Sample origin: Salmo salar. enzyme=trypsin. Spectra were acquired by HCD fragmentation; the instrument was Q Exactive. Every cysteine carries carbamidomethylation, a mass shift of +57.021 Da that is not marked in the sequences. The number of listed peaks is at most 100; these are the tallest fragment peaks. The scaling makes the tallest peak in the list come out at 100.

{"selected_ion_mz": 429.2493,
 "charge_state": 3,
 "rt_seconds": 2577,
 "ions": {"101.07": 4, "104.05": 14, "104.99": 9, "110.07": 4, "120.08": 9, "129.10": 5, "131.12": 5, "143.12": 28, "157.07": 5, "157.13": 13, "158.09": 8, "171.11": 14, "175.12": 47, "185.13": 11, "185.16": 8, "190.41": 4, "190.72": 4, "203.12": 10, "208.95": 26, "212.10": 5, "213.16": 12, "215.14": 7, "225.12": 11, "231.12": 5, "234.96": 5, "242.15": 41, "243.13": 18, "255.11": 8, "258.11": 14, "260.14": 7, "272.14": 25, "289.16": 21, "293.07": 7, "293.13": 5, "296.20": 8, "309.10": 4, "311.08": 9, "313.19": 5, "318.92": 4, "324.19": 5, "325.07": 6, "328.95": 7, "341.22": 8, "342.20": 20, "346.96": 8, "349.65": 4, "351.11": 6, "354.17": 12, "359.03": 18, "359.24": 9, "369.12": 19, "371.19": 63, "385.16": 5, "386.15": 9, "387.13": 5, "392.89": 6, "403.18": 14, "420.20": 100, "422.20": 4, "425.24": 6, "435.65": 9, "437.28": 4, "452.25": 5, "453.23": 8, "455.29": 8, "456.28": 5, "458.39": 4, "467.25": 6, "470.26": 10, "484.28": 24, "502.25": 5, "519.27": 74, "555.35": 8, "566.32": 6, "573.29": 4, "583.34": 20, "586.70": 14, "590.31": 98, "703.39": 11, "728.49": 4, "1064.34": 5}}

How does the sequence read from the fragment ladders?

In neutral form, the 3+ precursor at m/z 429.2493 has a mass of 1284.726 Da.

y ions read from the C-terminal end; the starting point is water plus a proton (19.018):
y1 175.12: +156.10 = R
y2 289.16: +114.04 = N
y3 420.20: +131.04 = M
y4 519.27: +99.07 = V
y5 590.31: +71.04 = A
y6 703.39: +113.08 = L/I
Subtracting the last y ion from MH+: 582.34 = a stretch that the mass alone does not identify

b ladder (N-terminus first), start = proton (1.007):
b2 242.15: +241.14 = a mass that would fit L/I + Q
b3 371.19: +129.04 = E
b4 484.28: +113.09 = L/I
b5 583.34: +99.06 = V

That gives [gap 241.14]ELVLAVMNR; these steps do not settle the rest. L is written for L/I.

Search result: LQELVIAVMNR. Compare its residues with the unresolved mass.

The gap of 241.14 is LQ, calculated 241.143.
The whole peptide comes to 1284.722 Da, against 1284.726 measured.

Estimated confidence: 99%
Matched peaks:
101.07  Q immonium
104.05  M immonium
143.12  internal AV-CO
157.13  internal IA-CO
158.09  y1-NH3
171.11  internal AV
175.12  y1
185.13  internal IA
185.16  internal LV-CO
203.12  internal VM-CO
213.16  internal LV
215.14  internal EL-CO
225.12  b2-NH3
231.12  internal VM
242.15  b2
243.13  internal EL
258.11  internal QE
260.14  y4++
272.14  y2-NH3
289.16  y2
324.19  internal ELV-H2O
342.20  internal ELV
354.17  b3-NH3
371.19  b3
403.18  y3-NH3
420.20  y3
455.29  internal ELVI
456.28  a4
467.25  b4-NH3
470.26  internal QELV
484.28  b4
502.25  y4-NH3
519.27  y4
555.35  a5
566.32  b5-NH3
573.29  y5-NH3
583.34  b5
590.31  y5
703.39  y6